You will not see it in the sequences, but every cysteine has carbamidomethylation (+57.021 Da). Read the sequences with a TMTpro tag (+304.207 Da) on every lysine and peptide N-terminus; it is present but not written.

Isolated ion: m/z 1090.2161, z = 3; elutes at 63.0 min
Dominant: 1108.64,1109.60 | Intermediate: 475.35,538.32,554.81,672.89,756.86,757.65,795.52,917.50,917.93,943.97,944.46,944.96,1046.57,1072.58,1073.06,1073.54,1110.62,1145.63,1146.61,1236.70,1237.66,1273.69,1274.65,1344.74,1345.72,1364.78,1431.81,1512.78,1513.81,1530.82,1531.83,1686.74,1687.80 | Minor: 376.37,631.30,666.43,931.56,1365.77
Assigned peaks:
y(2) +SK: 538.32
y(3) +Q: 666.43
y(4) +E: 795.52
y(7) +PSE: 1108.64
y(7)++: 554.81
y(8) +Q: 1236.70
y(9) +Q: 1364.78
b(1) +A: 376.37
b(2) +V: 475.35
b(6): 931.56
b(7) +D: 1046.57
b(8) +V: 1145.63
b(9) +Q: 1273.69
b(10) +A: 1344.74
b(10)++: 672.89
b(11) +S: 1431.81
b(12) +V: 1530.82
b(15)++ +SDT: 917.50
b(12)-H2O: 1512.78
b(12)-H2O++: 756.86
b(16)-H2O++: 943.97
y(7) isotope: 1109.60
b(8) isotope: 1146.61
b(9) isotope: 1274.65
b(10) isotope: 1345.72
y(9) isotope: 1365.77
b(12) isotope: 1531.83
Best hit: AVPETEDVQASVSDTAQQPSEEQSK
Assignment confidence: very strong
Other possibilities: none close
Elemental formula: C124[13C]14H224N32[15N]4O54
Monoisotopic mass: 3267.6240 Da
Share of listed intensity explained: 77%
Backbone bonds with an ion: 16 of 24
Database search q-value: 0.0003
From protein: AN1-type zinc finger protein 6 (ZFAND6, Q6FIF0)
Protein positions: 113-137
Organism: Homo sapiens
Order not fixed by the main ion series: P3-E6, S13-T15, P19-E21, S24-K25

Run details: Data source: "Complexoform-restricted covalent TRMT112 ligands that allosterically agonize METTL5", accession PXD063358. The analysed material came from Homo sapiens. Protein digestion was performed with trypsin. Spectra were acquired by CID fragmentation. Fragment masses are of low resolution, good to about 0.5 m/z.